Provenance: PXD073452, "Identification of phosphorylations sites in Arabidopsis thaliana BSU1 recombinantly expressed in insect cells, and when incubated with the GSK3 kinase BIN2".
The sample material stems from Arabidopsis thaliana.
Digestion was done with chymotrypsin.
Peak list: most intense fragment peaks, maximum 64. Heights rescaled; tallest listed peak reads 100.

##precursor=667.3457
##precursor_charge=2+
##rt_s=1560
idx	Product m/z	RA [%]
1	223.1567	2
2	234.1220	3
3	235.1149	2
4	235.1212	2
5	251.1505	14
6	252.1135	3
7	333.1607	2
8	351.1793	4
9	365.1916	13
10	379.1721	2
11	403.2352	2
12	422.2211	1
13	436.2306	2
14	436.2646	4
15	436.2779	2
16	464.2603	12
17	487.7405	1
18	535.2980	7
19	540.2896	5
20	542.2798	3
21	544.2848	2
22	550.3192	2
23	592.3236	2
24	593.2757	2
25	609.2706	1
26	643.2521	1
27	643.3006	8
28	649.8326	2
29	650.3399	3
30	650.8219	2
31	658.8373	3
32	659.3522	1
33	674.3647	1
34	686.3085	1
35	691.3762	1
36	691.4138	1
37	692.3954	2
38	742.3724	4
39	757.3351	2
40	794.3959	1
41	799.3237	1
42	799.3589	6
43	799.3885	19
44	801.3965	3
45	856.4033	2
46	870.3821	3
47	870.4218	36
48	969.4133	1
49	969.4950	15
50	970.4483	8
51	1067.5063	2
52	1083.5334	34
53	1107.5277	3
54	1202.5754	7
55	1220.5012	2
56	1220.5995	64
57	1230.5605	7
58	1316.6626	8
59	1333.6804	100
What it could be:
1. IHNVAGVCHRDL [very high, 99%]
Formula: C56H92N20O16S
Calculated monoisotopic mass: 1332.6721 Da
Precursor mass error: +3.6 ppm
Explained intensity: 81%
Cleavages seen: 11 of 11
Measured neutral mass: 1332.677 Da
Peaks accounted for: y3 = 403.2352, y4 = 540.2896, y5 = 643.3006, y6 = 742.3724, y7 = 799.3885, y8 = 870.4218, y9 = 969.4950, y10 = 1083.5334, y10 2+ = 542.2798, y11 = 1220.5995, b2 = 251.1505, b3 = 365.1916, b4 = 464.2603, b5 = 535.2980, b6 = 592.3236, b7 = 691.3762, b8 = 794.3959, b10 2+ = 544.2848, b11 = 1202.5754, b7-NH3 = 674.3647, b11-NH3 2+ = 593.2757, a2 = 223.1567, a4 = 436.2646, p-NH3 2+ = 658.8373, p = 1333.6804, internal-HNV = 351.1793